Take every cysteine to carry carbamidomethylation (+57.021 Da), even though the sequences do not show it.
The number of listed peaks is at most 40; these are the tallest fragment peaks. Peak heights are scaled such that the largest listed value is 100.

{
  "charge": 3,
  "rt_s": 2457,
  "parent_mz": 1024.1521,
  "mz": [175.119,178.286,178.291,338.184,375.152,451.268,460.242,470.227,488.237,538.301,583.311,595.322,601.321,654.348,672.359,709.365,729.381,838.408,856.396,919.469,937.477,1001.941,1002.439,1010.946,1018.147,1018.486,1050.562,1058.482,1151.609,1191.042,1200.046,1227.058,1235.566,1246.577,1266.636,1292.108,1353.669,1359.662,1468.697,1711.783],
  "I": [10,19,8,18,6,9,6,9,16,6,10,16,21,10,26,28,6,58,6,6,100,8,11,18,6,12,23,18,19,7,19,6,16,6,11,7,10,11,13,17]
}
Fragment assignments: 175.119 y1, 338.184 y2, 375.152 b4, 451.268 y3, 460.242 y8-H2O++, 470.227 b5-H2O, 488.237 b5, 538.301 y4, 583.311 b6-H2O, 595.322 y5, 601.321 b6, 654.348 b7-H2O, 672.359 b7, 709.365 y6, 729.381 b8, 838.408 y7, 856.396 y16++, 919.469 y8-H2O, 937.477 y8, 1018.147 precursor-H2O+++, 1018.486 b11, 1050.562 y9, 1151.609 y10, 1191.042 y23-H2O++, 1200.046 y23++, 1227.058 y24-NH3++, 1235.566 y24++, 1246.577 b13, 1266.636 y11, 1292.108 y25++, 1353.669 y12, 1359.662 b14, 1468.697 y13, 1711.783 y16
Best candidate: ASDTLLAGGTMNNLGGEDSDTIVENGSIYR 0.99
Formula: C126H204N36O51S
Monoisotopic mass: 3069.4197 Da
Error: +4.8 ppm
Backbone bonds with an ion: 21 of 29
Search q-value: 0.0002
Protein match: Protein YdhQ (ydhQ, P77552)
Position in protein: 186-215
Protein's organism: Escherichia coli
Observed mass: 3069.434 Da
Residues whose order the peaks leave open: A1-T4, G9-M11, G15-E17

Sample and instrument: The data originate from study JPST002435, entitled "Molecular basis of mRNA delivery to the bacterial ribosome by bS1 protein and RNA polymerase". The biological material was derived from Escherichia coli. Recorded for this sample: fraction: peptide SEC fraction 6. The digesting enzyme was trypsin. The spectra come from Orbitrap Fusion Lumos, and fragmentation was by HCD.